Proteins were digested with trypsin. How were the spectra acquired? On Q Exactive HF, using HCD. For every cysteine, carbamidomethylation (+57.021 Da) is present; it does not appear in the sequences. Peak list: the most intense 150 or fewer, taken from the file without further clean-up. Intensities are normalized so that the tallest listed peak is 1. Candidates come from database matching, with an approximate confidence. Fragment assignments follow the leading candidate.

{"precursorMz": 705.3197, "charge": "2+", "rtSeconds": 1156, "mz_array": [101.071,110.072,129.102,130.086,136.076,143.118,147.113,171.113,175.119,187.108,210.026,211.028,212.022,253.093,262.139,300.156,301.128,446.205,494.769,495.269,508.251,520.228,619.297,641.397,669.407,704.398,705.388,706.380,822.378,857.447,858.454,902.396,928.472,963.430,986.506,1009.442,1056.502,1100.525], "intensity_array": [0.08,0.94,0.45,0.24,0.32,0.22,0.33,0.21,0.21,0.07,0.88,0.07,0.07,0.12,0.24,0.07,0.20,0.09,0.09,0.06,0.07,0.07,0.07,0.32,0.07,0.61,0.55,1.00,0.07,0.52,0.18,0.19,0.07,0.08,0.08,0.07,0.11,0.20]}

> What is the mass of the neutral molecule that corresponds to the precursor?
1408.625 Da, i.e. (m/z − 1.00728) × 2.

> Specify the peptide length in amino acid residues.
Peptide length = 12 residues.

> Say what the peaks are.
110.072 immonium H; 129.102 y1-H2O+; 130.086 y1-NH3+; 136.076 immonium Y; 143.118 a2+; 147.113 y1+; 171.113 b2+; 262.139 y2+; 300.156 b3+; 508.251 b5+; 520.228 y8++; 822.378 b8+; 902.396 y7+

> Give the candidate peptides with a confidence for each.
VAEAHAENYYDK, very high

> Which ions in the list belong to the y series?
y1, y2, y7 and y8.

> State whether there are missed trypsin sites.
There are none.

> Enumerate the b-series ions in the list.
b2, b3, b5 and b8.